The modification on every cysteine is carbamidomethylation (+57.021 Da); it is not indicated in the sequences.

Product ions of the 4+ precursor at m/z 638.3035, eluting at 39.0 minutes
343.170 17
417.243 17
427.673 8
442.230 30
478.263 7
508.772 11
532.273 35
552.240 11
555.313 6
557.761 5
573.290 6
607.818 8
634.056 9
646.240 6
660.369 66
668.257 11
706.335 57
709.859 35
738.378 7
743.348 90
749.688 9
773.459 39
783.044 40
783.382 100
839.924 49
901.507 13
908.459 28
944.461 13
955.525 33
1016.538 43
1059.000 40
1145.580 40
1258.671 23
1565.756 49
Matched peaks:
ion	m/z
y3 +EIR	417.243
y4 +D	532.273
y5 +K	660.369
y6 +I	773.459
y7 +Q	901.507
y8 +D	1016.538
y8++	508.772
y9 +E	1145.580
y9++	573.290
y10 +L	1258.671
y11++ +C	709.859
y12 +F	1565.756
y12++	783.382
y13++ +I	839.924
y14++ +H	908.459
y17++ +DDA	1059.000
y17+++	706.335
b6-H2O	646.240
b8-H2O++	427.673
b10-H2O++	557.761
precursor-NH3++++	634.056
Assignment: GFTQDDAHIFCLEDQIKDEIR (99%)
Mods: only the fixed ones | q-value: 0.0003 | Precursor neutral mass: 2549.185 Da

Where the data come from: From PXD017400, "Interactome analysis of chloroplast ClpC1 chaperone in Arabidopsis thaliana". Biological source: Arabidopsis thaliana. In vivo substrate trapping of the chloroplast chaperone CLPC1 in Arabidopsis thaliana. Rosette leaf extracts from plants expressing STREPII-tagged CLPC1 wild type or a Walker B trap mutant were affinity purified and analysed by gel-slice LC-MS/MS to find enriched interactors. Cleaved with trypsin. Note that the instrument was Q Exactive.